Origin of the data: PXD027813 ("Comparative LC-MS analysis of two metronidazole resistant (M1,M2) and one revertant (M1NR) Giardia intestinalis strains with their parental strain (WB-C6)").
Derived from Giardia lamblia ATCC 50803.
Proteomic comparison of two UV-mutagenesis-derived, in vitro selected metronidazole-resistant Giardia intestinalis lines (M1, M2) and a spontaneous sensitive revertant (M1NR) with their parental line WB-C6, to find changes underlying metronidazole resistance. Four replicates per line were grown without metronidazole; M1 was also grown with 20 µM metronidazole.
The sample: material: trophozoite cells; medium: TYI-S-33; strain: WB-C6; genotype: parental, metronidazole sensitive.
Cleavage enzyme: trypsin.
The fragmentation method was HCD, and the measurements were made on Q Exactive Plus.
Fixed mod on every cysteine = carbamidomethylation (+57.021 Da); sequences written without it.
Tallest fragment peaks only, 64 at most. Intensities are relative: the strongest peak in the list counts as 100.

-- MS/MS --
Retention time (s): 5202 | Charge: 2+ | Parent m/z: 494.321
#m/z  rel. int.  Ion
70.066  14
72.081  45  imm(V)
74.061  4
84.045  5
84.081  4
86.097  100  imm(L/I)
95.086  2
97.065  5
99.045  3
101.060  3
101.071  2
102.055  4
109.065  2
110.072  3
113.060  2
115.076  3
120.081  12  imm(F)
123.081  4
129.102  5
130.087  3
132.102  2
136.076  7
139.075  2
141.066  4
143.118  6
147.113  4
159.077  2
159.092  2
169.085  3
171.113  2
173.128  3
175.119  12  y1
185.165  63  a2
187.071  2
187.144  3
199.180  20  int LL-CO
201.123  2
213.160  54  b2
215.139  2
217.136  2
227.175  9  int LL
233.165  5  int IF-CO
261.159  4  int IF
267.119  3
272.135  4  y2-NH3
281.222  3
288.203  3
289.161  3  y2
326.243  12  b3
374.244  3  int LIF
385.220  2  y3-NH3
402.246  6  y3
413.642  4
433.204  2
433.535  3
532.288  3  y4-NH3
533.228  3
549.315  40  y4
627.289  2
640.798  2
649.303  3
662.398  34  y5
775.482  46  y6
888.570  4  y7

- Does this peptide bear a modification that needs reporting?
  No, none to report.

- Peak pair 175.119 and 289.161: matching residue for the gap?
  Observed 114.042, residue mass 114.043, matched to asparagine (N).

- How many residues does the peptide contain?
  Peptide length = 8 residues.

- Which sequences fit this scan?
  VLLIFLNR
ID confidence: fairly high
Not ruled out: VLIIFLNR, very low

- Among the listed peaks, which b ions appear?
  b2 and b3.